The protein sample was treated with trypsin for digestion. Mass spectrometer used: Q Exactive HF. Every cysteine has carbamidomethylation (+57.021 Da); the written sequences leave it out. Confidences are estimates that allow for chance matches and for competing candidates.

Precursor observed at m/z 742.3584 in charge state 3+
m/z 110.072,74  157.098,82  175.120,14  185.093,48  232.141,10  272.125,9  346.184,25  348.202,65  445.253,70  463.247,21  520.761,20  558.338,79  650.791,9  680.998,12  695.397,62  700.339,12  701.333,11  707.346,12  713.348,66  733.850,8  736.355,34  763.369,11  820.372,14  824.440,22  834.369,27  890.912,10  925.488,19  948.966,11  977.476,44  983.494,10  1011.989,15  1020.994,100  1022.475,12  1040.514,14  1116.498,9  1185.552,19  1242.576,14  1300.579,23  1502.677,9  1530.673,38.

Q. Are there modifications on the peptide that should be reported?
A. No reportable modification.

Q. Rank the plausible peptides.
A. SPSGSQRPSVSDDTEHLVNGR, probability 0.99

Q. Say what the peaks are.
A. 110.072 immonium H, 157.098 a2, 175.120 y1, 185.093 b2, 232.141 y2, 272.125 b3, 346.184 y3, 348.202 y6++, 445.253 y4, 463.247 y8++, 520.761 y9++, 558.338 y5, 650.791 b13++, 680.998 y19+++, 695.397 y6, 700.339 b7, 713.348 y20+++, 736.355 precursor-H2O+++, 763.369 y14++, 824.440 y7, 834.369 b16++, 890.912 b17++, 925.488 y8, 948.966 y17++, 977.476 y18++, 983.494 b10, 1011.989 y19-H2O++, 1020.994 y19++, 1040.514 y9, 1185.552 b12, 1242.576 y11, 1300.579 b13, 1502.677 a15, 1530.673 b15